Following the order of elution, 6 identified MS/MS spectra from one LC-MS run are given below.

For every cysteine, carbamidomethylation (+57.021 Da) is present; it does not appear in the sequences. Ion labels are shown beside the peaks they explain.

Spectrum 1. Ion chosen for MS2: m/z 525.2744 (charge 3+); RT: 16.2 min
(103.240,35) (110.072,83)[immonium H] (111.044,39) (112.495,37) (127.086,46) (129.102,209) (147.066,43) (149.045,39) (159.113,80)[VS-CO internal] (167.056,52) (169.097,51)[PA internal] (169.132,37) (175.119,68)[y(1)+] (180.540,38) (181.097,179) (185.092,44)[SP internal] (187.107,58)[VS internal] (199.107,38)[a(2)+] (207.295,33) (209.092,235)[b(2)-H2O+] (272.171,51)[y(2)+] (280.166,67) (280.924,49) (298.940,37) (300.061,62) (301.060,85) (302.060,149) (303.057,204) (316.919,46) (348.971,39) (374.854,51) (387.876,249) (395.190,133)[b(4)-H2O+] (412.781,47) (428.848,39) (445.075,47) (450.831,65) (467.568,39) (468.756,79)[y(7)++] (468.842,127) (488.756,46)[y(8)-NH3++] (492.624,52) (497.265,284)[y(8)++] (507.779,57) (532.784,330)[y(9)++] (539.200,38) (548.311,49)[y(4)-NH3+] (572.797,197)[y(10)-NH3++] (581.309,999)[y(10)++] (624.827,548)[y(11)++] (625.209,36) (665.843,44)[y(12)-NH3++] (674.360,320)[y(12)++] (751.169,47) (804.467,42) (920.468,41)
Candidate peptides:
1) EPVSPAGPHHHRPR (99%)
Intensity explained: 60% | Precursor neutral mass: 1572.801 Da

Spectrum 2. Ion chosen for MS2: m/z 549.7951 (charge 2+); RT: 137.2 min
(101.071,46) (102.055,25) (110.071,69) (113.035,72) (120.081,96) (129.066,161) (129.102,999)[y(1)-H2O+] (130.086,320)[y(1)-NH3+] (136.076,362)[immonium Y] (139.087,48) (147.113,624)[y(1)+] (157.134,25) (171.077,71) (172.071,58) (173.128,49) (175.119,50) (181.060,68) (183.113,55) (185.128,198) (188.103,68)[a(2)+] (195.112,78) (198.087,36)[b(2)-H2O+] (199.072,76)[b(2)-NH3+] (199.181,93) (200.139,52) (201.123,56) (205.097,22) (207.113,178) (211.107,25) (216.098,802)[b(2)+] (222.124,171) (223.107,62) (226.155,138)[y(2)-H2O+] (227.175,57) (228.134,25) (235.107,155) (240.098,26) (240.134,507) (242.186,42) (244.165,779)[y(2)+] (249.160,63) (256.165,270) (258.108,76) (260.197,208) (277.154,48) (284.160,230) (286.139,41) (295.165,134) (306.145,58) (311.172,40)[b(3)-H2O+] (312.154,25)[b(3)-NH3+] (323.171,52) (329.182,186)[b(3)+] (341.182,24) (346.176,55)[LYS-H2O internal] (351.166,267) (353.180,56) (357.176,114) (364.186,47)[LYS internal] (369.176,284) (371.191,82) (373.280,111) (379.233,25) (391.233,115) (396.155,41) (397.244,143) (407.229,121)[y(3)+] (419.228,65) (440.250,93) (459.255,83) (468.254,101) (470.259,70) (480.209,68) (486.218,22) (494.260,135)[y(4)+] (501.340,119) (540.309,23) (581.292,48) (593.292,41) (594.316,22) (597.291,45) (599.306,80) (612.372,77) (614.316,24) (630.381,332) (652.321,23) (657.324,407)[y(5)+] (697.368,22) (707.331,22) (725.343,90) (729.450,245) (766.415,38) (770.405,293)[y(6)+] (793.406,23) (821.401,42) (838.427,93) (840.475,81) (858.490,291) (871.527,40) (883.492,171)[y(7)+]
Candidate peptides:
1) TNLLYSYPK (99%)
Intensity explained: 43% | Precursor neutral mass: 1097.576 Da

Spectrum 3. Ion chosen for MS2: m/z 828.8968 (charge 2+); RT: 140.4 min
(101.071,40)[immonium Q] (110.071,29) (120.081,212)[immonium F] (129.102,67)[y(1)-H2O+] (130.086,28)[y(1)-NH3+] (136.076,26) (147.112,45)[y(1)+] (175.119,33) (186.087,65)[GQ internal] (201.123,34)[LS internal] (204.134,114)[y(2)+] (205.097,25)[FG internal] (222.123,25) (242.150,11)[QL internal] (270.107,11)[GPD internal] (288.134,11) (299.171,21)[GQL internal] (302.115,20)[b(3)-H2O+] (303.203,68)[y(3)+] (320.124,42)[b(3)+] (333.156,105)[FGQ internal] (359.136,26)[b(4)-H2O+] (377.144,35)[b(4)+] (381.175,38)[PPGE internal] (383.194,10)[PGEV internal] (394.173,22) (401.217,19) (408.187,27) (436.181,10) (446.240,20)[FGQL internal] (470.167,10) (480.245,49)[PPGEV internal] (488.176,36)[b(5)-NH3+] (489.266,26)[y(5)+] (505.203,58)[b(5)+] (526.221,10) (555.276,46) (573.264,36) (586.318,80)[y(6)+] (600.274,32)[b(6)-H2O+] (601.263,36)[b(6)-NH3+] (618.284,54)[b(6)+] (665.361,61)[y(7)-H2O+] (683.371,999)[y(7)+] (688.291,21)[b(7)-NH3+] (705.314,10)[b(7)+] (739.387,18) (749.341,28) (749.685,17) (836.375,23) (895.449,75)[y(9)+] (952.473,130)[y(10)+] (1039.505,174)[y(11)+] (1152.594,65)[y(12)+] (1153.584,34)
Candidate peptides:
1) GDFGQLSGPDPPGEVGK (99%)
Intensity explained: 87% | Precursor neutral mass: 1655.779 Da

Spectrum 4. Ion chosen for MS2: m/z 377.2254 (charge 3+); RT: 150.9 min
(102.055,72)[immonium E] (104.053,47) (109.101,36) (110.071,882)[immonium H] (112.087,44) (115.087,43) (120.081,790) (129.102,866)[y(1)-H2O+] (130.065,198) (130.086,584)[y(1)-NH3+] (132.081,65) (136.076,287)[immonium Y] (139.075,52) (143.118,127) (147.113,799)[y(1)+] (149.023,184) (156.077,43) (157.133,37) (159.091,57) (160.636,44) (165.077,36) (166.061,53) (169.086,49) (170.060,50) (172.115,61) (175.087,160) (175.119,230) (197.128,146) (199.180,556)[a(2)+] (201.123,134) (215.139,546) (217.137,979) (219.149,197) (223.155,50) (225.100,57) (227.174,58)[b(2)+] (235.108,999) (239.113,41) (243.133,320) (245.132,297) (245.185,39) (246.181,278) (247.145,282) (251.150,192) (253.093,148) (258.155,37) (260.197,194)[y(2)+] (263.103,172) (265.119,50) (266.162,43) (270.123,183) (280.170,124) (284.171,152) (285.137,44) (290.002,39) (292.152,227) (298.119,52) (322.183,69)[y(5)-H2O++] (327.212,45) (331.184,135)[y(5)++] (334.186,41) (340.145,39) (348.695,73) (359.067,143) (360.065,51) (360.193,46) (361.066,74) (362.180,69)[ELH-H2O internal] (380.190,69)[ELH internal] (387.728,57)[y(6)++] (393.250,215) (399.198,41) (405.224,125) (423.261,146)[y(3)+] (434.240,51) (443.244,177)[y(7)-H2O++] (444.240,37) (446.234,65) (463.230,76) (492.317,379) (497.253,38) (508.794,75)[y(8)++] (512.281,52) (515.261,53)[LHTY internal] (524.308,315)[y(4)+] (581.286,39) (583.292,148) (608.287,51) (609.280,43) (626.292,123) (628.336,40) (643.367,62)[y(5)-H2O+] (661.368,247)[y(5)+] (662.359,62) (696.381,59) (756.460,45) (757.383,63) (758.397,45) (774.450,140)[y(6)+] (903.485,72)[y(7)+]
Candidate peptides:
1) LLELHTYLK (99%)
Intensity explained: 36% | Precursor neutral mass: 1128.654 Da

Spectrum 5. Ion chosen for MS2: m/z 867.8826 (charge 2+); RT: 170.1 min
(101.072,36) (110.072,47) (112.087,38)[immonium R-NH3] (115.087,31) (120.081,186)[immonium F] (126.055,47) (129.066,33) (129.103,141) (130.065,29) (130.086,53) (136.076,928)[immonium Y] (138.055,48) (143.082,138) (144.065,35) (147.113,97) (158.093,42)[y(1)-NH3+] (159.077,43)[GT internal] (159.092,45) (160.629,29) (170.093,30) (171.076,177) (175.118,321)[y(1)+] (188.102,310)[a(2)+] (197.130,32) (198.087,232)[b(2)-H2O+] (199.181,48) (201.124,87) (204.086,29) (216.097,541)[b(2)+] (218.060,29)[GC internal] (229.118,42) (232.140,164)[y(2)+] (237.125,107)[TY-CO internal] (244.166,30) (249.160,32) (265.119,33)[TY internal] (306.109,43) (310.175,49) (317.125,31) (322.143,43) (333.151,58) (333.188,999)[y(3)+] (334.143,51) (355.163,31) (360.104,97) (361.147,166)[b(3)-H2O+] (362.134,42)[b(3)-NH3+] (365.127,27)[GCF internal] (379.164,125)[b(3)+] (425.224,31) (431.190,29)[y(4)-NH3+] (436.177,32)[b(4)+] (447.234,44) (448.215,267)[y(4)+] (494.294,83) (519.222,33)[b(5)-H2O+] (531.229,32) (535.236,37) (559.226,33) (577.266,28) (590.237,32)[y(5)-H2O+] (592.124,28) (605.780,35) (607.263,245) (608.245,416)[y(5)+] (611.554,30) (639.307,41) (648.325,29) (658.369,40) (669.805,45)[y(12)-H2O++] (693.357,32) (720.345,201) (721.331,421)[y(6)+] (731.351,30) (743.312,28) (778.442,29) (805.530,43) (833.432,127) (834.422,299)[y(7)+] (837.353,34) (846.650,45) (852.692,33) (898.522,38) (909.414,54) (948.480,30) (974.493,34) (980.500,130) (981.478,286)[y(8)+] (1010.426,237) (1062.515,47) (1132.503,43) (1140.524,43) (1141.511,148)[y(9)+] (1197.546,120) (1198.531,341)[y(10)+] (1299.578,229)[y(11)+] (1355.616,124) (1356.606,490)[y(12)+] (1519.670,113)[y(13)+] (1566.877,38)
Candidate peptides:
1) NTYGTGCFLLCN(deam)TGR (99%)
Intensity explained: 65% | Precursor neutral mass: 1733.751 Da

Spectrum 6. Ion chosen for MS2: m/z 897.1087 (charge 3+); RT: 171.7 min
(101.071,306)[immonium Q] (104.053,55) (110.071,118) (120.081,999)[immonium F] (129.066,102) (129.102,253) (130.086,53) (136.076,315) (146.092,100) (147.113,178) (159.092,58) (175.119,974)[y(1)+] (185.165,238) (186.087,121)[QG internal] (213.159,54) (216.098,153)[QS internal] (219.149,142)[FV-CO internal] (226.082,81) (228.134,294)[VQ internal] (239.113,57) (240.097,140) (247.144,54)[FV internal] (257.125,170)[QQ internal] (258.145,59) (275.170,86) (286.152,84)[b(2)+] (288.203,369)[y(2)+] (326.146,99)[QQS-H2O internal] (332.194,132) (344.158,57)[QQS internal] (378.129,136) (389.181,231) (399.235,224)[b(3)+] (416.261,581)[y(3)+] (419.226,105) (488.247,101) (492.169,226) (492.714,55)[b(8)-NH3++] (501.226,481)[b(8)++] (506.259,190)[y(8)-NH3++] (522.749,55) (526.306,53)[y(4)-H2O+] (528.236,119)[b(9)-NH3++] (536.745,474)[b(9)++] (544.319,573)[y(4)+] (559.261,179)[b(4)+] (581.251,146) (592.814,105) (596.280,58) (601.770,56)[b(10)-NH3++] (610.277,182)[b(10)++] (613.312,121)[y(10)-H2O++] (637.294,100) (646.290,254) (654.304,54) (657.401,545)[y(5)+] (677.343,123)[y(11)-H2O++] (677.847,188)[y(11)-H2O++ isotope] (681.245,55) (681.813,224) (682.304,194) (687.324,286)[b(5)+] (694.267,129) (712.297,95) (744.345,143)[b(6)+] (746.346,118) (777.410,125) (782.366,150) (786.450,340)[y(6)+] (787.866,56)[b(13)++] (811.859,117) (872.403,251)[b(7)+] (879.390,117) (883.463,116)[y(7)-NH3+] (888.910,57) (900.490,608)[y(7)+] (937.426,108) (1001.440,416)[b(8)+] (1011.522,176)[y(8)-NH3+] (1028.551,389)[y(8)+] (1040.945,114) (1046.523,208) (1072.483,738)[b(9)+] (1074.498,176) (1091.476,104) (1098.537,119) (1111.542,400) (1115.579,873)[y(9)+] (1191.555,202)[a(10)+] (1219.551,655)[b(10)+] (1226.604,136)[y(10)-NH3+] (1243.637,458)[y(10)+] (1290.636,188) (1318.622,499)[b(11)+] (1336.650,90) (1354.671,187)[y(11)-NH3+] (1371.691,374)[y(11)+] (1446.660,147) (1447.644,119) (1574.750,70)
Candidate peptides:
1) RELCQGQEAFVQQSQNELQQIR (99%)
Intensity explained: 68% | Precursor neutral mass: 2688.304 Da

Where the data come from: Sample source (organism): Homo sapiens. The sample: material: ejaculated spermatozoa. The peptides come from proteins digested with trypsin. The spectra were recorded with HCD fragmentation.